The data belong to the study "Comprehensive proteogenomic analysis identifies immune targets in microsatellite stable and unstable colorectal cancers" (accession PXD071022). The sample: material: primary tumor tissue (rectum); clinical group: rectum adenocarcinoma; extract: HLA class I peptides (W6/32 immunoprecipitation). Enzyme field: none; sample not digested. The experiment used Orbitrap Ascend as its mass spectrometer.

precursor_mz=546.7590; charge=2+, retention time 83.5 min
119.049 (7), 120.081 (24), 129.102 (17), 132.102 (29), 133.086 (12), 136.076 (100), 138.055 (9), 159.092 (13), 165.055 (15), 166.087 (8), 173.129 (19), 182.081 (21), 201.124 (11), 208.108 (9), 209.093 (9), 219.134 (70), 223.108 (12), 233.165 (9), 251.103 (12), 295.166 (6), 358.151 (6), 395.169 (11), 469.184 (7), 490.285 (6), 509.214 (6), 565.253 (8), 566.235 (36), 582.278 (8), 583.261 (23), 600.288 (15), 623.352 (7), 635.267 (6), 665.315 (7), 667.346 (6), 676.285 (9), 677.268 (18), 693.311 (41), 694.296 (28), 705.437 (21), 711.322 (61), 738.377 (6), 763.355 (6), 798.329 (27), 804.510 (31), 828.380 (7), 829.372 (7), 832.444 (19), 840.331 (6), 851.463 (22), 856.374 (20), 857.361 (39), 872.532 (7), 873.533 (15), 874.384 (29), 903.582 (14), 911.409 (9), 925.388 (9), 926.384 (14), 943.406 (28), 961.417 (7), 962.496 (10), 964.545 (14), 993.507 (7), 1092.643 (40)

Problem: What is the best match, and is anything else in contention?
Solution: QPWNGQYSL, probability 99%

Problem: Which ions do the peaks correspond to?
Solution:
| m/z | ion |
|---|---|
| 132.102 | y1 |
| 136.076 | imm. Y |
| 159.092 | imm. W |
| 201.124 | y2-H2O |
| 208.108 | b2-H2O |
| 209.093 | b2-NH3 |
| 219.134 | y2 |
| 223.108 | internal YS-CO |
| 251.103 | internal YS |
| 358.151 | internal WNG |
| 395.169 | b3-NH3 |
| 509.214 | b4-NH3 |
| 565.253 | b5-H2O |
| 566.235 | b5-NH3 |
| 583.261 | b5 |
| 693.311 | b6-H2O |
| 694.296 | b6-NH3 |
| 711.322 | b6 |
| 856.374 | b7-H2O |
| 857.361 | b7-NH3 |
| 874.384 | b7 |
| 943.406 | b8-H2O |
| 961.417 | b8 |

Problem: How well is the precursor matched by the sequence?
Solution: Taking 546.7591 as the calculated m/z, the error equals -0.1 ppm.

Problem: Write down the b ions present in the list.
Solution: b5, b6, b7 and b8.